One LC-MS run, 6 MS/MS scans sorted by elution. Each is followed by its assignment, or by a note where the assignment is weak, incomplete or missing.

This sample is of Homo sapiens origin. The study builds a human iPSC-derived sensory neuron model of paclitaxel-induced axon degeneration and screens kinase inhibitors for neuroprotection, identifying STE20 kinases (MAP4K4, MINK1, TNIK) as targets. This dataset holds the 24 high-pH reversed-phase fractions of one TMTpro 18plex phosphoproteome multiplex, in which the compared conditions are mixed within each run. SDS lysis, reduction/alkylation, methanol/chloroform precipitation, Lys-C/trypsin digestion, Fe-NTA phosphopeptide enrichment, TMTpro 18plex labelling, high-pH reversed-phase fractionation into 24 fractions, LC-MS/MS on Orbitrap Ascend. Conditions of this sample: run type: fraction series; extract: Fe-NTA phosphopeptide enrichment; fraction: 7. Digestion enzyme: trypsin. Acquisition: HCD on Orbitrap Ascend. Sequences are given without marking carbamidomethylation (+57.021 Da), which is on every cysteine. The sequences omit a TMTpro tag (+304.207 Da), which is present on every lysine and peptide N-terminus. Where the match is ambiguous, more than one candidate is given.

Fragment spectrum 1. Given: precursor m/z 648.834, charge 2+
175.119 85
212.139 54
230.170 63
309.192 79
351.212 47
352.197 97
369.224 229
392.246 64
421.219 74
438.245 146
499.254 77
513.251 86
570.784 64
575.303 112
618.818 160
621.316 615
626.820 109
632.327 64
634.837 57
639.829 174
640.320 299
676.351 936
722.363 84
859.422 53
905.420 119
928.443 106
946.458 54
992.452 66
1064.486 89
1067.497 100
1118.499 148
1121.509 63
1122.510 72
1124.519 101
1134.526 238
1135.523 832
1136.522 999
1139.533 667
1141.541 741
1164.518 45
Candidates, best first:
1. SGGDTHS[Dehydrated]PPR (good, 90%)
What each peak is:
| m/z | ion |
|---|---|
| 175.119 | y1 |
| 351.212 | y3-H2O |
| 352.197 | y3-NH3 |
| 369.224 | y3 |
| 392.246 | b1 |
| 421.219 | y4-NH3 |
| 438.245 | y4 |
| 513.251 | b8^2 |
| 575.303 | y5 |
| 621.316 | b4 |
| 639.829 | precursor-H2O^2 |
| 640.320 | precursor-NH3^2 |
| 676.351 | y6 |
| 722.363 | b5 |
| 859.422 | b6 |
| 905.420 | y9 |
| 928.443 | b7 |

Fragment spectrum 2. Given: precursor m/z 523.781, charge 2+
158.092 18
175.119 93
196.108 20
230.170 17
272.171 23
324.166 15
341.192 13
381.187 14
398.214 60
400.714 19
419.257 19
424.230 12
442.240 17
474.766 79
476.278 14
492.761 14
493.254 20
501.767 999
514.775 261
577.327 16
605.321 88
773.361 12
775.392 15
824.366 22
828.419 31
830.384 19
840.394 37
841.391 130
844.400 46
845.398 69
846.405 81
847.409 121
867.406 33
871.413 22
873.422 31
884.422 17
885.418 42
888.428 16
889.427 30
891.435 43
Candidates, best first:
1. NGETS[Dehydrated]PR (good, 90%)
What each peak is:
| m/z | ion |
|---|---|
| 158.092 | y1-NH3 |
| 175.119 | y1 |
| 272.171 | y2 |
| 324.166 | y3-NH3 |
| 341.192 | y3 |
| 419.257 | b1 |
| 424.230 | y4-H2O |
| 442.240 | y4 |
| 476.278 | b2 |
| 514.775 | precursor-H2O^2 |
| 577.327 | a3 |
| 605.321 | b3 |
| 775.392 | b5 |

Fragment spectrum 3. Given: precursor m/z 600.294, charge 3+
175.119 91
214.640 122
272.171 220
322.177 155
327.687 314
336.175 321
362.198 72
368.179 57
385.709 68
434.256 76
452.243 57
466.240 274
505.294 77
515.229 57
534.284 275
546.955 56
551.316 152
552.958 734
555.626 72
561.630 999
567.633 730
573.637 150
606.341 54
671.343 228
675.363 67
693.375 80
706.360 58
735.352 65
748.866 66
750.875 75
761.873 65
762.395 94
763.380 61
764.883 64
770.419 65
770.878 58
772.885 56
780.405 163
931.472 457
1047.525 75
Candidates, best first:
1. EATSSPTS[Phospho]PERPR (good, 95%)
What each peak is:
| m/z | ion |
|---|---|
| 175.119 | y1 |
| 214.640 | y3^2 |
| 272.171 | y2 |
| 327.687 | y5^2 |
| 362.198 | y6-H3PO4^2 |
| 434.256 | b1 |
| 505.294 | b2 |
| 567.633 | precursor-H3PO4^3 |
| 606.341 | b3 |
| 675.363 | b4-H2O |
| 693.375 | b4 |
| 762.395 | b5-H2O |
| 780.405 | b5 |
| 1047.525 | b8-H3PO4 |

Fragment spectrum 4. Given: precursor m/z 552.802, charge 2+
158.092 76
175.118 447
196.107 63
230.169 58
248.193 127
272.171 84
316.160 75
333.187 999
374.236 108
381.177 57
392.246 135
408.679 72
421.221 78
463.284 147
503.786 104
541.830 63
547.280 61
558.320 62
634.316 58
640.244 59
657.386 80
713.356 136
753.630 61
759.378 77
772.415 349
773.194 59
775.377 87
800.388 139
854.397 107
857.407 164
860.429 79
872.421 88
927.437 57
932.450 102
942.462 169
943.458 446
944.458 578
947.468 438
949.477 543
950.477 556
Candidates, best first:
1. SPS[Dehydrated]VDSAR (fair, 80%)
2. something unlisted (speculative, 20%)
What each peak is:
| m/z | ion |
|---|---|
| 158.092 | y1-NH3 |
| 175.118 | y1 |
| 316.160 | y3-NH3 |
| 333.187 | y3 |
| 381.177 | PS[Dehydrated]VD internal |
| 392.246 | b1 |
| 547.280 | y5 |
| 558.320 | b3 |
| 657.386 | b4 |
| 713.356 | y7 |
| 772.415 | b5 |

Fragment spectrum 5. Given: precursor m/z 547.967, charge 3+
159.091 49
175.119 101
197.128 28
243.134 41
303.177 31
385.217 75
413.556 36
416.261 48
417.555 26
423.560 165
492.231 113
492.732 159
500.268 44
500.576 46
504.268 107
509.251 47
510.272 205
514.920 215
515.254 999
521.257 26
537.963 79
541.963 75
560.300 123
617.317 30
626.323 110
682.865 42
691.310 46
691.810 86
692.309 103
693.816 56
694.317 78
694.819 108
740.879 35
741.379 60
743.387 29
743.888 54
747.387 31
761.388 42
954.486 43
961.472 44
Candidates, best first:
1. ASS[Dehydrated]RPRPDDLEI (speculative, 20%)
2. AS[Dehydrated]SRPRPDDLEI (speculative, 20%)
3. something unlisted (tentative, 60%)
Too few site-determining ions to place the modification firmly.
What each peak is for the first candidate:
| m/z | ion |
|---|---|
| 243.134 | y2-H2O |
| 541.963 | precursor-H2O^3 |
| 626.323 | b9-NH3^2 |
| 682.865 | b10-NH3^2 |
| 747.387 | b11-NH3^2 |
| 954.486 | y8 |

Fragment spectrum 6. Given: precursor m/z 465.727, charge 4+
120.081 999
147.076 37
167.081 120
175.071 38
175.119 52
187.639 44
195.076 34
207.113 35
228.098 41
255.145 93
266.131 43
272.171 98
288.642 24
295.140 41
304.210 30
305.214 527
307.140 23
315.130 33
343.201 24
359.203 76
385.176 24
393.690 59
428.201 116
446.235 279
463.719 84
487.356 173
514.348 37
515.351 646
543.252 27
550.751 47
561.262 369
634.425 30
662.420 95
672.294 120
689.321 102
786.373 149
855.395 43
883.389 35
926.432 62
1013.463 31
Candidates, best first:
1. PLFSSAS[Phospho]PQDSSPR (firm, 99%)
What each peak is:
| m/z | ion |
|---|---|
| 120.081 | F immonium |
| 147.076 | SS-CO internal |
| 175.071 | SS internal |
| 175.119 | y1 |
| 255.145 | y2-NH3 |
| 272.171 | y2 |
| 305.214 | cleaved tag |
| 359.203 | y3 |
| 385.176 | y7-NH3^2 |
| 393.690 | y7^2 |
| 428.201 | y8-H3PO4^2 |
| 446.235 | y4 |
| 463.719 | y9-H3PO4^2 |
| 487.356 | a2 |
| 515.351 | b2 |
| 543.252 | y5-H2O |
| 550.751 | y11-H3PO4^2 |
| 561.262 | y5 |
| 634.425 | a3 |
| 662.420 | b3 |
| 672.294 | y6-NH3 |
| 689.321 | y6 |
| 786.373 | y7 |
| 855.395 | y8-H3PO4 |
| 926.432 | y9-H3PO4 |
| 1013.463 | y10-H3PO4 |